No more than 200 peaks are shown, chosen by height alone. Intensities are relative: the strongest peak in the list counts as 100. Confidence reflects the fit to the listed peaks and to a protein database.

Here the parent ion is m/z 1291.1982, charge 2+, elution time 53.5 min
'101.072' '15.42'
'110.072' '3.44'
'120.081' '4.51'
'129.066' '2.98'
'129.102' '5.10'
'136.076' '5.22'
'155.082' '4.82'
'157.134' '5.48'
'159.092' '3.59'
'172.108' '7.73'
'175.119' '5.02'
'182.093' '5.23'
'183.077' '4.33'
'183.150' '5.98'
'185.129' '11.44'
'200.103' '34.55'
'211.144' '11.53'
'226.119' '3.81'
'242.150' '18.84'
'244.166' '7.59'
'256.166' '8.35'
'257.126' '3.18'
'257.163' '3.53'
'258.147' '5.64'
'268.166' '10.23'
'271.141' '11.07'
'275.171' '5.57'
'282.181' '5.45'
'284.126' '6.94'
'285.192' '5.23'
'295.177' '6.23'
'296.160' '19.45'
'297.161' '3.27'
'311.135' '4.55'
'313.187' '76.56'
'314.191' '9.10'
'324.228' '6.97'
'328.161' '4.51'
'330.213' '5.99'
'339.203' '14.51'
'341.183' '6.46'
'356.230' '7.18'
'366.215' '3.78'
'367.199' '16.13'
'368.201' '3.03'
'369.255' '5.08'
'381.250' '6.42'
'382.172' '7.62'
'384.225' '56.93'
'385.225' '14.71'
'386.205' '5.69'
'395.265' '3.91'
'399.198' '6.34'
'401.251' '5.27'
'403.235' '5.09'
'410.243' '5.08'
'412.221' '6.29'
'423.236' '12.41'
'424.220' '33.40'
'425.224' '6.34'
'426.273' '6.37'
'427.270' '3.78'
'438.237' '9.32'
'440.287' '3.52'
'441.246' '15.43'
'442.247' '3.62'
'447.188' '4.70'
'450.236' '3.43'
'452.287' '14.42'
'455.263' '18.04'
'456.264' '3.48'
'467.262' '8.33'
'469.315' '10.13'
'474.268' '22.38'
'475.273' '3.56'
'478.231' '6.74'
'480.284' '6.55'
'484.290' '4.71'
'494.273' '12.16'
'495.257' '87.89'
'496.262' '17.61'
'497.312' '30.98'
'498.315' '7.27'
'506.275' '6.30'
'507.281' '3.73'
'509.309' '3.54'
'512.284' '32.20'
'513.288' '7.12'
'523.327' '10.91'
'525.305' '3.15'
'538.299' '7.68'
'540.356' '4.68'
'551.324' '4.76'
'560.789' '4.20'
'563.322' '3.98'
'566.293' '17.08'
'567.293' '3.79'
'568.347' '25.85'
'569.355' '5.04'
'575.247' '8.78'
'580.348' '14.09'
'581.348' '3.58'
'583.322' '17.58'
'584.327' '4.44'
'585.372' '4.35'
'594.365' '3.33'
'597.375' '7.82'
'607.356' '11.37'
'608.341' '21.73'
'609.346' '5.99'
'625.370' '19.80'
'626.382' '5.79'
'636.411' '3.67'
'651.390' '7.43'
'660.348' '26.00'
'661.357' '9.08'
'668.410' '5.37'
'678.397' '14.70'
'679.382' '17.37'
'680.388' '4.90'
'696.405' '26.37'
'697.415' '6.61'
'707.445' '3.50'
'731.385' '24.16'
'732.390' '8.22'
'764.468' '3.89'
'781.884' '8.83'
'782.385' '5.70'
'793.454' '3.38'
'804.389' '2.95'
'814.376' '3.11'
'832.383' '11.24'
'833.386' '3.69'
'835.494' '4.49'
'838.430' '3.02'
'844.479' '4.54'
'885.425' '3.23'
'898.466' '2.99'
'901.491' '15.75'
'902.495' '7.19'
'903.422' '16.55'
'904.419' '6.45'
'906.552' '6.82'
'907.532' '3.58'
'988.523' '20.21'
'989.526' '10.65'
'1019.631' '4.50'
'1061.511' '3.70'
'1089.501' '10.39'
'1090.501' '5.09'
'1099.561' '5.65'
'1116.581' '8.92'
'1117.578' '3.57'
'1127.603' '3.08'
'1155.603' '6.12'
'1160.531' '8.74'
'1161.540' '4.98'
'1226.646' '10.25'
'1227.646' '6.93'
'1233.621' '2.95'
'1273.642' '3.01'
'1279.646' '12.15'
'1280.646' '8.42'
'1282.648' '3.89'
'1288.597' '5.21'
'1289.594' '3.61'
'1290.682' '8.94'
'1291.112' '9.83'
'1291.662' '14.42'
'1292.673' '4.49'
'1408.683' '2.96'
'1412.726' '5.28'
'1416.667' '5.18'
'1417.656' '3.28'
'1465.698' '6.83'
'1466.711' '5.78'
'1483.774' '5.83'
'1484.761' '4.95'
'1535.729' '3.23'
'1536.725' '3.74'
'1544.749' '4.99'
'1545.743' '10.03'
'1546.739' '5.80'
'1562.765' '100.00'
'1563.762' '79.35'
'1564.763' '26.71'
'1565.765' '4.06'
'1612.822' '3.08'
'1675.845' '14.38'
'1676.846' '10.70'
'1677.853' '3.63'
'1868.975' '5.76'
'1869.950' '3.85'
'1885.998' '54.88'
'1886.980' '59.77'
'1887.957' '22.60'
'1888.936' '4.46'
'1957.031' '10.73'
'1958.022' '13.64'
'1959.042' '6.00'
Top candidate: QALQALAPLLPGEYQSGLAWAQQK [secure]
Modified residues: none | Precursor mass error: +4.6 ppm | Intensity explained: 64% | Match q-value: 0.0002 | Neutral mass: 2580.382 Da
Peak labels:
  101.072 a1
  129.102 y1-H2O
  136.076 Y immonium
  155.082 PG internal
  157.134 AL-CO internal
  159.092 W immonium
  172.108 a2
  182.093 b2-H2O
  183.077 b2-NH3
  183.150 PL-CO internal
  185.129 AL internal
  200.103 b2
  211.144 PL internal
  242.150 LQ internal
  256.166 ALA internal
  257.126 QQ internal
  257.163 y2-H2O
  258.147 y2-NH3
  268.166 LPG internal
  275.171 y2
  282.181 LAP internal
  284.126 PGE internal
  285.192 a3
  295.177 b3-H2O
  296.160 b3-NH3
  297.161 b3-NH3 isotope
  313.187 b3
  314.191 b3 isotope
  324.228 PLL internal
  328.161 AQQ internal
  381.250 LLPG internal
  384.225 ALQA internal
  385.225 ALQA internal isotope
  386.205 y3-NH3
  395.265 LAPL internal
  403.235 y3
  423.236 b4-H2O
  424.220 b4-NH3
  425.224 b4-NH3 isotope
  426.273 LQAL internal
  441.246 b4
  442.247 LAWA internal
  447.188 PGEY internal
  474.268 y4
  475.273 y4 isotope
  484.290 a5
  494.273 b5-H2O
  495.257 b5-NH3
  496.262 b5-NH3 isotope
  512.284 b5
  513.288 b5 isotope
  575.247 PGEYQ internal
  597.375 a6
  607.356 b6-H2O
  608.341 b6-NH3
  609.346 b6-NH3 isotope
  625.370 b6
  660.348 y5
  661.357 y5 isotope
  668.410 a7
  678.397 b7-H2O
  679.382 b7-NH3
  680.388 b7-NH3 isotope
  696.405 b7
  697.415 b7 isotope
  731.385 y6
  732.390 y6 isotope
  781.884 y14²⁺
  782.385 y14²⁺ isotope
  793.454 b8
  838.430 y15²⁺
  901.491 y8
  902.495 y8 isotope
  988.523 y9
  989.526 y9 isotope
  1019.631 b10
  1099.561 y10-NH3
  1116.581 y10
  1117.578 y10 isotope
  1279.646 y11
  1280.646 y11 isotope
  1408.683 y12
  1465.698 y13
  1466.711 y13 isotope
  1544.749 y14-H2O
  1545.743 y14-NH3
  1546.739 y14-NH3 isotope
  1562.765 y14
  1563.762 y14 isotope
  1564.763 y14 2nd isotope
  1565.765 y14 3rd isotope
  1675.845 y15
  1676.846 y15 isotope
  1677.853 y15 2nd isotope
  1885.998 y17
  1957.031 y18
  1958.022 y18 isotope

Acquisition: Protein cleavage by trypsin. The experiment used Q Exactive as its mass spectrometer.